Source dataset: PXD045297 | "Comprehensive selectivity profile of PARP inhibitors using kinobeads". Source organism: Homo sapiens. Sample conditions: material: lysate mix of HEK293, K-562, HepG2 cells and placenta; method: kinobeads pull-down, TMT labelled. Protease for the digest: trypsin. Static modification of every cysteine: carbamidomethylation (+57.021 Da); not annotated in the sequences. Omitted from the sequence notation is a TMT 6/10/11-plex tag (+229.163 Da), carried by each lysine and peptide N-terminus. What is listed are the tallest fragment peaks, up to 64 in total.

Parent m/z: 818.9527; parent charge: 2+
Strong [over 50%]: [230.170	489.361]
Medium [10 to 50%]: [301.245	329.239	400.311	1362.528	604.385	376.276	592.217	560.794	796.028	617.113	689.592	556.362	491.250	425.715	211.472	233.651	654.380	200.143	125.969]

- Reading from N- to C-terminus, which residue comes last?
  Lysine (K)

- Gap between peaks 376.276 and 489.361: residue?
  The two peaks differ by 113.085; this matches leucine or isoleucine (L/I), residue mass 113.084.

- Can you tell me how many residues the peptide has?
  The peptide is 10 residues long.

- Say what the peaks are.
  - cleaved tag, 230.170
- y2, 489.361
- a1, 301.245
- b1, 329.239
- a2, 400.311
- y3, 604.385
- y1, 376.276
- b3, 556.362

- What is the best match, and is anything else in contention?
  VVQM[+15.9949]TNDDIK (99%)

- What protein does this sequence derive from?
  Ephrin type-A receptor 2 (EPHA2, P29317), residues 936 to 945.

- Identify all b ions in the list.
  b1 and b3.